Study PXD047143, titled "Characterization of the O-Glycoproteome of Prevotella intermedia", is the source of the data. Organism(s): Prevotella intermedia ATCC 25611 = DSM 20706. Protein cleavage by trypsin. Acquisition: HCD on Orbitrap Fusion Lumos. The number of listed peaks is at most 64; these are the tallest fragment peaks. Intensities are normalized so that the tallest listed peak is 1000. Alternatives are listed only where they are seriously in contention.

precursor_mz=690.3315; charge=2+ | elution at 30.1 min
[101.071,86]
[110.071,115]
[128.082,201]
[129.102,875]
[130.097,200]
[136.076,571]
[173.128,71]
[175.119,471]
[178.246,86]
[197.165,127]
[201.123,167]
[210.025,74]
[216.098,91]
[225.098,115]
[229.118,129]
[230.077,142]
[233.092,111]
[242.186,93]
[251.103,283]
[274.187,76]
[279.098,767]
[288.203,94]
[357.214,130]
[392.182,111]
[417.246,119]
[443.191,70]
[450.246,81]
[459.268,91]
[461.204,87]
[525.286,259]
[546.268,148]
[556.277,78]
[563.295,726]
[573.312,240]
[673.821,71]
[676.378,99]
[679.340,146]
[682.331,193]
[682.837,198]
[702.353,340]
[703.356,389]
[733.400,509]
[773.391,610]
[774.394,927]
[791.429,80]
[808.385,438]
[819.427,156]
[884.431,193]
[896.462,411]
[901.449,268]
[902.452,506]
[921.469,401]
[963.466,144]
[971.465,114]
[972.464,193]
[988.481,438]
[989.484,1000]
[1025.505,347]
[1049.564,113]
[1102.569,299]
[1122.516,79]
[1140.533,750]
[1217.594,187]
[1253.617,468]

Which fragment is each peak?
b2 (279.10); y7 (773.39); imm Y (136.08); y1 (175.12); y9 (988.48); y6 (702.35); a2 (251.10); y8 (901.45); y5 (573.31); y8-NH3 (884.43); b3 (392.18); y4 (459.27); b4-H2O (461.20); imm Q (101.07); y2 (274.19); int QAEN (443.19)

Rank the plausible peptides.
* YDLSQAENNAVR | 99%

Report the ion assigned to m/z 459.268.
Peak at m/z 459.268, assigned y4: the last 4 residues (NAVR), charge 1+.

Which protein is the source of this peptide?
Chorismate synthase (aroC, A0AAJ3RKU6), residues 170 to 181.